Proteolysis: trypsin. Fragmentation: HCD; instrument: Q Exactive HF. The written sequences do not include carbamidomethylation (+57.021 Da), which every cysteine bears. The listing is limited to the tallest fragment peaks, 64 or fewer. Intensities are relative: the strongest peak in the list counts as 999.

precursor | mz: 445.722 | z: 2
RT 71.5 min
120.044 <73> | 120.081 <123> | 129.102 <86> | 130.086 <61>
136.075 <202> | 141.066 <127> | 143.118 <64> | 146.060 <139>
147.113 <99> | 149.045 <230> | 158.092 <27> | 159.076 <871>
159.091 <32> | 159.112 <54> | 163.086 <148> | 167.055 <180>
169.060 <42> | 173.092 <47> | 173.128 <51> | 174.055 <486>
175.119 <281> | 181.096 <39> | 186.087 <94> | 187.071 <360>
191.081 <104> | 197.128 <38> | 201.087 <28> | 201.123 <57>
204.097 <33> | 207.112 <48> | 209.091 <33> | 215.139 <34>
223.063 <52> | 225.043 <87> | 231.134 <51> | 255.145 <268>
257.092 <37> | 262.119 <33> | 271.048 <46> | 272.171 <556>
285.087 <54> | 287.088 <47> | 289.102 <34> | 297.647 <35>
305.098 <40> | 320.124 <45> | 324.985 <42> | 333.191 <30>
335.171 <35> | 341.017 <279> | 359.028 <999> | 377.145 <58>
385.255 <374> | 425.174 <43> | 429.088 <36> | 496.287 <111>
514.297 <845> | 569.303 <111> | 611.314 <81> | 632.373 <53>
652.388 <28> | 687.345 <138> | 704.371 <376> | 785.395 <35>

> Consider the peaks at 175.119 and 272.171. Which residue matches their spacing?
The interval measures 97.052 and matches proline (P), residue mass 97.053.

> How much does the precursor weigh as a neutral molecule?
889.429 Da. Working: subtract the proton mass 1.00728 from the m/z, then multiply by 2.

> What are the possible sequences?
DAW[Trp->Kynurenin]EIPR (prob. 0.90)

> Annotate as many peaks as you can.
158.092 is y1-NH3 | 159.076 is a2 | 159.091 is immonium W | 169.060 is b2-H2O | 175.119 is y1 | 187.071 is b2 | 255.145 is y2-NH3 | 262.119 is internal AW[Trp->Kynurenin] | 272.171 is y2 | 320.124 is internal W[Trp->Kynurenin]E | 377.145 is b3 | 385.255 is y3 | 496.287 is y4-H2O | 514.297 is y4 | 687.345 is y5-NH3 | 704.371 is y5